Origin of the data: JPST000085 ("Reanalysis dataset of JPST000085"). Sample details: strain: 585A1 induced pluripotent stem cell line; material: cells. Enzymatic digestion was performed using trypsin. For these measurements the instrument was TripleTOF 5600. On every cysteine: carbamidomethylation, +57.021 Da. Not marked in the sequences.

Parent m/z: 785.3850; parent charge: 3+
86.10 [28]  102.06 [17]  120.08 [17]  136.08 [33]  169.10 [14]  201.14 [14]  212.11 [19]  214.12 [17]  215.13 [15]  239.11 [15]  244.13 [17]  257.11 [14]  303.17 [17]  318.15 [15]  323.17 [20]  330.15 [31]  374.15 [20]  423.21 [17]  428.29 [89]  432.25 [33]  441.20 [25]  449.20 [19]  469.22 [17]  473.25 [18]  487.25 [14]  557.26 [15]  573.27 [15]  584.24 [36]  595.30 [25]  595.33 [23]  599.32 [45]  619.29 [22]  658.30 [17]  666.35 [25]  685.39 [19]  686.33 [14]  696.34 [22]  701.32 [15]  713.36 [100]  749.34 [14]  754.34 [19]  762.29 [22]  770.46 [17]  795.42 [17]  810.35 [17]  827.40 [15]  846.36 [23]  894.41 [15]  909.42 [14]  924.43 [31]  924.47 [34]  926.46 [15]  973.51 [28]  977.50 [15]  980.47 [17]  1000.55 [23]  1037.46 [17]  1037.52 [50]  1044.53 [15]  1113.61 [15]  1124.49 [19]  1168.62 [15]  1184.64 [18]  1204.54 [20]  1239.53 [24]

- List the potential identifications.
  RNGTGINPYCALIEEAYGLDK
Match confidence: very strong

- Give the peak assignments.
  713.36 b7+, 1037.52 y9+, 599.32 b6+, 432.25 y4+, 136.08 b2++, 924.43 y8+, 86.10 imm L/I, 595.30 y5+, 666.35 y6+, 696.34 b7-NH3+, 1204.54 b11+, 449.20 internal-YGLD, 469.22 b5-NH3+, 244.13 y2-H2O+, 926.46 y16-NH3++, 487.25 b9++

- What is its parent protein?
  Importin subunit alpha-5 (KPNA1, P52294), residues 460 to 480.